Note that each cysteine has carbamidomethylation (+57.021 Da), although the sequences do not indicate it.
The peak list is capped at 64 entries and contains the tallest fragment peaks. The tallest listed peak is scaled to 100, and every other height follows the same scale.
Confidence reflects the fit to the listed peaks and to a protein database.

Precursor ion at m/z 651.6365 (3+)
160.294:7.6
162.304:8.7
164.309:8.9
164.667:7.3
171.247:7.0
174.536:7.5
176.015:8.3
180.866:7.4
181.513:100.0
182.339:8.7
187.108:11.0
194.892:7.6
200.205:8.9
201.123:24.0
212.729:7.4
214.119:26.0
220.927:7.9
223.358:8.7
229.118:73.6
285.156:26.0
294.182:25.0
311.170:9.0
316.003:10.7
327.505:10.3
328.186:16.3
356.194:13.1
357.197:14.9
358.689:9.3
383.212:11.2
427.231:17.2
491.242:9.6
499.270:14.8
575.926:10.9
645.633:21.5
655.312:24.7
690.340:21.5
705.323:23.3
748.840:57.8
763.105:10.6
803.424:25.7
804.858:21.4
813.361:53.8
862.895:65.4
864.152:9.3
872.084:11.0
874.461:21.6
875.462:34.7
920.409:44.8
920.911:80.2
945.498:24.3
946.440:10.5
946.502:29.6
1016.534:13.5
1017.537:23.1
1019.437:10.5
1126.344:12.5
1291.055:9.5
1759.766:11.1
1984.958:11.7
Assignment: IDVESGDKYYQTMEFK (secure)
Modifications: none | Cleavages seen: 8 of 15 | Taxon: Chlamydomonas reinhardtii | Order taken from the database: G6-Y9, Y10-Q11, T12-E14, F15-K16
Peak identities: 201.123 = a2, 229.118 = b2, 294.182 = y2, 328.186 = b3, 645.633 = precursor-H2O³⁺, 655.312 = y5, 705.323 = y11²⁺, 748.840 = y12²⁺, 813.361 = y13²⁺, 862.895 = y14²⁺, 920.409 = y15²⁺, 920.911 = y15²⁺ 13C, 946.440 = y7

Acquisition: The origin of the sample is Chlamydomonas reinhardtii. Conditions of this sample: strain: CC-4422 (dhc1b-3, mt+); genotype: dhc1b-3 temperature-sensitive dynein-2 heavy chain mutant; material: cilia; treatment: 34 °C for 10 hours, in situ DSSO cross-linking; medium: Tris-acetate-phosphate (TAP); extract: DSSO cross-linked peptides, size exclusion chromatography fraction; fraction: SEC B12. Peptides were generated by digestion with trypsin. The peptides were measured on Orbitrap Eclipse.